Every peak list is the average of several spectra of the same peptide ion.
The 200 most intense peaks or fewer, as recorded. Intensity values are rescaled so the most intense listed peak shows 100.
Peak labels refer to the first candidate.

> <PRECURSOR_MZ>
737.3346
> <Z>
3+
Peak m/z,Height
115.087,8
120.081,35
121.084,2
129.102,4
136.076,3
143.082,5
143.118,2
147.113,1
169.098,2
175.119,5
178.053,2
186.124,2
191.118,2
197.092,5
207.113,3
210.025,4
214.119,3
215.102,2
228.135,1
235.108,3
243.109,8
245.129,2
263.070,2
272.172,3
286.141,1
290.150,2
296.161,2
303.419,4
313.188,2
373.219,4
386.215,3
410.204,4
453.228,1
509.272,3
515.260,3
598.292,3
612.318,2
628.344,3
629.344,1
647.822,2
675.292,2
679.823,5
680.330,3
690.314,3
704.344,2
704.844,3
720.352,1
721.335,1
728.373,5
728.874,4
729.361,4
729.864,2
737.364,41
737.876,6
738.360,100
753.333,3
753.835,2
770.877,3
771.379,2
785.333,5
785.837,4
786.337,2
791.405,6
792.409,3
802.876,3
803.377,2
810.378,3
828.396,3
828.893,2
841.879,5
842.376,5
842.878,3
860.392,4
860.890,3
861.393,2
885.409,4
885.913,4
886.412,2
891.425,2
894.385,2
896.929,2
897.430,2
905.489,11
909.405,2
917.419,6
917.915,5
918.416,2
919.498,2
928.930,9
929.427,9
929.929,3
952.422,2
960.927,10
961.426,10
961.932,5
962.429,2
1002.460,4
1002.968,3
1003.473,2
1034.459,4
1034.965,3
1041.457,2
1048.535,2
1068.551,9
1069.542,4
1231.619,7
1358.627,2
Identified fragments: 175.119: y1 +R, 272.172: y2 +P, 386.215: y3 +N, 515.260: y4 +E, 628.344: y5 +L, 791.405: y6 +Y, 919.498: y7 +K, 1048.535: y8 +E, 598.292: y9^2 +M(ox), 1358.627: y10 +Y, 679.823: y10^2, 729.361: y11^2 +V, 802.876: y12^2 +M(ox), 860.392: y13^2 +D, 917.419: y14^2 +N, 960.927: y15^2 +S, 1034.459: y16^2 +F, 143.082: b2 +AA, 290.150: b3 +F, 647.822: y10-CH4SO^2, 720.352: y11-H2O^2, 770.877: y12-CH4SO^2, 828.396: y13-CH4SO^2, 885.409: y14-CH4SO^2, 928.930: y15-CH4SO^2, 952.422: y15-NH3^2, 1002.460: y16-CH4SO^2, 115.087: a2, 207.113: int. FS-CO, 235.108: int. FS, 263.070: int. DM(ox), 120.081: imm. F, 136.076: imm. Y, 121.084: imm. F 13C, 629.344: y5 13C, 680.330: y10^2 13C, 729.864: y11^2 13C, 771.379: y12-CH4SO^2 13C, 792.409: y6 13C, 803.377: y12^2 13C, 828.893: y13-CH4SO^2 13C, 860.890: y13^2 13C, 861.393: y13^2 13C2, 885.913: y14-CH4SO^2 13C, 886.412: y14-CH4SO^2 13C2, 917.915: y14^2 13C, 918.416: y14^2 13C2, 929.427: y15-CH4SO^2 13C, 929.929: y15-CH4SO^2 13C2, 961.426: y15^2 13C, 961.932: y15^2 13C2, 962.429: y15^2 13C3, 1002.968: y16-CH4SO^2 13C, 1003.473: y16-CH4SO^2 13C2, 1034.965: y16^2 13C
Suggested sequence: AAFSNDM(ox)VYM(ox)EKYLENPR
Assignment confidence: confident, 99%
Not ruled out: none found
Mods: oxidation on M7 and oxidation on M10
Theoretical neutral mass: 2208.9820 Da
Matched intensity: 43%
Bonds covered: 16 of 17
Protein's organism: Escherichia coli
Residues the ladder does not order: none

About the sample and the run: The specimen is from Escherichia coli. Spectra were acquired by HCD fragmentation.